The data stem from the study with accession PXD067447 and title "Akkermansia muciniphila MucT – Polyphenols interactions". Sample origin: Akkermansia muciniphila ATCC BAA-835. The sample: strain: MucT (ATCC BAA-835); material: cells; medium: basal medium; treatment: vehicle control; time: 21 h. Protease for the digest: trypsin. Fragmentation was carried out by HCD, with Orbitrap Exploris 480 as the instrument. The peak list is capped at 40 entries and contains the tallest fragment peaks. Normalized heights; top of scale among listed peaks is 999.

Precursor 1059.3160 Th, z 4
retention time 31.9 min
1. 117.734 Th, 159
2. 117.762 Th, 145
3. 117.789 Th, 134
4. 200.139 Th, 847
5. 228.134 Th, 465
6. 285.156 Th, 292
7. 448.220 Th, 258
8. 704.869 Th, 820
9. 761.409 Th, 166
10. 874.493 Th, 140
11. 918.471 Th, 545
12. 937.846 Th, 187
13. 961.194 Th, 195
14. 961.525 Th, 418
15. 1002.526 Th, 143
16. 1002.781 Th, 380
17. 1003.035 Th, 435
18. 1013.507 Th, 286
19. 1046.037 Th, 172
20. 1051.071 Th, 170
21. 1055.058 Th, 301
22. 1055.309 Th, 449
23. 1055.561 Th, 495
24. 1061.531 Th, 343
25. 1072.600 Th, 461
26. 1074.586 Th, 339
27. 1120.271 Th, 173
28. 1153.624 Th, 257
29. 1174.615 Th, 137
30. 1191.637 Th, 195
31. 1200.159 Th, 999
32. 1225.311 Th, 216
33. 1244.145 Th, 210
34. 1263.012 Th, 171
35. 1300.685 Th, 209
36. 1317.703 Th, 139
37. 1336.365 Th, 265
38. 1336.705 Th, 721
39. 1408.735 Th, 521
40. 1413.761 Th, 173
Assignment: NIGYLTDVHPKDAPGEKPSAPIADLILPHLGANTREANTK
Posterior probability: 0.90
Mods: none
Monoisotopic mass: 4233.2182 Da
Error: +3.9 ppm
Bond coverage: 16 of 39
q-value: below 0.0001
Protein: D-3-phosphoglycerate dehydrogenase (Amuc_0705, B2UQ07)
Residues: 248-287
Precursor neutral mass: 4233.235 Da
Fragment assignments: a2 (200.139); b2 (228.134); b3 (285.156); b4 (448.220); y13++ (704.869); y14++ (761.409); y16++ (874.493); b17++ (918.471); y28+++ (961.194); y28+++ isotope (961.525); y38++++ (1002.526); y38++++ isotope (1002.781); y38++++ 2nd isotope (1003.035); b9 (1013.507); b20++ (1046.037); precursor-NH3++++ (1055.058); precursor-NH3++++ isotope (1055.309); precursor-NH3++++ 2nd isotope (1055.561); y10 (1061.531); y20++ (1072.600); y31+++ (1074.586); y32+++ (1120.271); y11 (1174.615); y34+++ (1191.637); y23++ (1200.159); y35+++ (1225.311); b24++ (1244.145); y36+++ (1263.012); b25++ (1300.685); y38+++ (1336.365); y38+++ isotope (1336.705); y13 (1408.735); b27++ (1413.761)